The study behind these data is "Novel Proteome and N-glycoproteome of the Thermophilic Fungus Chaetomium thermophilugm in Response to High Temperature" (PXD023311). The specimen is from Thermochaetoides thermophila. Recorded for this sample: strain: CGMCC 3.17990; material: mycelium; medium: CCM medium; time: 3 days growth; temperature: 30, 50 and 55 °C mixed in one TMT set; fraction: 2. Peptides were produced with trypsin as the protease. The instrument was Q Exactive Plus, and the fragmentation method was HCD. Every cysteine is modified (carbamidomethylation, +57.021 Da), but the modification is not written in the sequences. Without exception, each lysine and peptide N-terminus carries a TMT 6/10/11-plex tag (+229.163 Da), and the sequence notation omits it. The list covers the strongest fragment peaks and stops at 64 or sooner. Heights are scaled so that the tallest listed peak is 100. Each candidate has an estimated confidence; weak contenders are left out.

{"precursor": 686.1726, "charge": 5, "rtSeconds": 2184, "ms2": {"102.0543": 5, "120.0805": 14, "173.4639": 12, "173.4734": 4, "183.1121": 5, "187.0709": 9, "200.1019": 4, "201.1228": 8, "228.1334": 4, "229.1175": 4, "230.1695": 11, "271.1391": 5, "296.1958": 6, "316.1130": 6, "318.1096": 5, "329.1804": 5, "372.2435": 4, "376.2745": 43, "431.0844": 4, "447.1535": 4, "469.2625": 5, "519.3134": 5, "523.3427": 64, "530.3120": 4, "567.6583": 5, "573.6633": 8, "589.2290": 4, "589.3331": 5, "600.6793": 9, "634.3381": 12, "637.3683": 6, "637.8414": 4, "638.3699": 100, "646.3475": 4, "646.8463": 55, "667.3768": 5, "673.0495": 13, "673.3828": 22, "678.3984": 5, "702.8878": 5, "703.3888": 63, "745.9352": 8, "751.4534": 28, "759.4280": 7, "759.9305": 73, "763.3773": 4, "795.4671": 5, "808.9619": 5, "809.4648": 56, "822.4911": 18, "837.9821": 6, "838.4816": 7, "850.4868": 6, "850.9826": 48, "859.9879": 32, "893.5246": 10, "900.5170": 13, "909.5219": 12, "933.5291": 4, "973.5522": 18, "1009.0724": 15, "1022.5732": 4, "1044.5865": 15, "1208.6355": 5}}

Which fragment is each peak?
102.0543 [imm. E], 120.0805 [imm. F], 183.1121 [int. VT-H2O], 187.0709 [int. EG], 200.1019 [int. QA], 201.1228 [int. VT], 228.1334 [int. VQ], 229.1175 [int. DL], 230.1695 [intact tag], 271.1391 [int. QAA], 316.1130 [int. GEE], 318.1096 [int. MGE], 329.1804 [int. TVQ], 372.2435 [b2], 376.2745 [y1], 447.1535 [int. MGEE], 519.3134 [b3], 523.3427 [y2], 530.3120 [int. GKD], 589.3331 [b7^2], 634.3381 [b4], 637.8414 [b8-H2O^2], 638.3699 [y3], 646.8463 [b8^2], 703.3888 [b9^2], 751.4534 [y4], 759.9305 [b10^2], 763.3773 [b5], 809.4648 [b11^2], 822.4911 [y5], 850.9826 [b12-H2O^2], 859.9879 [b12^2], 893.5246 [y6], 900.5170 [b13-H2O^2], 909.5219 [b13^2], 973.5522 [b14^2], 1009.0724 [b15^2], 1022.5732 [y7], 1044.5865 [b16^2], 1208.6355 [y9]

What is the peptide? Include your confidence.
#1 AAFDEGKDLLVTVQAAMGEEAAIDFK 0.99

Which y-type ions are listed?
y1, y2, y3, y4, y5, y6, y7 and y9.

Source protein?
Eukaryotic translation initiation factor 5A (CTHT_0029800, G0S8G5, Chaetomium thermophilum), residues 130 to 155.